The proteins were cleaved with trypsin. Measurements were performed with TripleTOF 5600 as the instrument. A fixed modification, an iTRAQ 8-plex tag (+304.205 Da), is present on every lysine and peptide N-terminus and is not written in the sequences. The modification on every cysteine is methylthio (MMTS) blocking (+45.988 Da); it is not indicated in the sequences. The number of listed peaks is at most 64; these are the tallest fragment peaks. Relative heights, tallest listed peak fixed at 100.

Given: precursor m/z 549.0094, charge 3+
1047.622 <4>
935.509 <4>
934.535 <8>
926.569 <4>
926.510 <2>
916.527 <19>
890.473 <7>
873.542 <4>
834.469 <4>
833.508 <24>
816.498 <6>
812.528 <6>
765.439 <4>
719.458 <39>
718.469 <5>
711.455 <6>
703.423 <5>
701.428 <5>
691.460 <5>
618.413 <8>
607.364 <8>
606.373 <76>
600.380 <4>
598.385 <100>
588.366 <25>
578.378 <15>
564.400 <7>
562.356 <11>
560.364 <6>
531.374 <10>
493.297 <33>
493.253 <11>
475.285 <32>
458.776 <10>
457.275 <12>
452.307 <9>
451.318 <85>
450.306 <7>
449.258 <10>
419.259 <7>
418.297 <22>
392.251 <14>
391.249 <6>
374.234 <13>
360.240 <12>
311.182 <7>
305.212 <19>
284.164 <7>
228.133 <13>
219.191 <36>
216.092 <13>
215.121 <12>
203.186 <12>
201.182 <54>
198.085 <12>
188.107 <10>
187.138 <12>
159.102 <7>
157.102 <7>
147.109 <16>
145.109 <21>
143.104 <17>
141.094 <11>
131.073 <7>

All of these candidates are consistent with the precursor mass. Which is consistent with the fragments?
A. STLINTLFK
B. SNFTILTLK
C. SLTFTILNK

Answer: A

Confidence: secure
Ion assignments:
| m/z | ion |
|---|---|
| 451.318 | y1 |
| 598.385 | y2 |
| 812.528 | y4 |
| 926.569 | y5 |
| 392.251 | b1 |
| 493.297 | b2 |
| 606.373 | b3 |
| 719.458 | b4 |
| 833.508 | b5 |
| 934.535 | b6 |
| 1047.622 | b7 |
| 475.285 | b2-H2O |
| 588.366 | b3-H2O |
| 916.527 | b6-H2O |
| 578.378 | a3 |
| 691.460 | a4 |
| 228.133 | int. IN |
| 305.212 | cleaved tag |